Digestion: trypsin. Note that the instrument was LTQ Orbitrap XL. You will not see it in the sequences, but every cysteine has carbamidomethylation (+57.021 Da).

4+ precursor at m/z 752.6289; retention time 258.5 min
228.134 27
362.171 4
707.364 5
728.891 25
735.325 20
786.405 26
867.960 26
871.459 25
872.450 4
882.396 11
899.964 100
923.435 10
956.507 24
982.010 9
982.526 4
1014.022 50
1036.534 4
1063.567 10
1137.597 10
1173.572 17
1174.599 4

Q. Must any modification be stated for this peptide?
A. Yes. Reportable: oxidation on M23.

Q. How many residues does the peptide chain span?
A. Its length is 27 residues.

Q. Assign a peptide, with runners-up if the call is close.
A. NLTDYGAFVDLGGIDGLLHITDM[Oxidation]AWKR
Probability: 98%

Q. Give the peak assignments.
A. 707.364 = y5 | 923.435 = y7 | 1036.534 = y8 | 1173.572 = y9 | 728.891 = y12++ | 786.405 = y13++ | 871.459 = y15++ | 899.964 = y16++ | 956.507 = y17++ | 1014.022 = y18++ | 1063.567 = y19++ | 228.134 = b2 | 735.325 = b7 | 882.396 = b8 | 867.960 = y16-CH4SO++ | 362.171 = int FVD

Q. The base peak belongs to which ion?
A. m/z 899.964 represents y16++, namely the last 16 residues (GGIDGLLHITDMAWKR), charge 2+.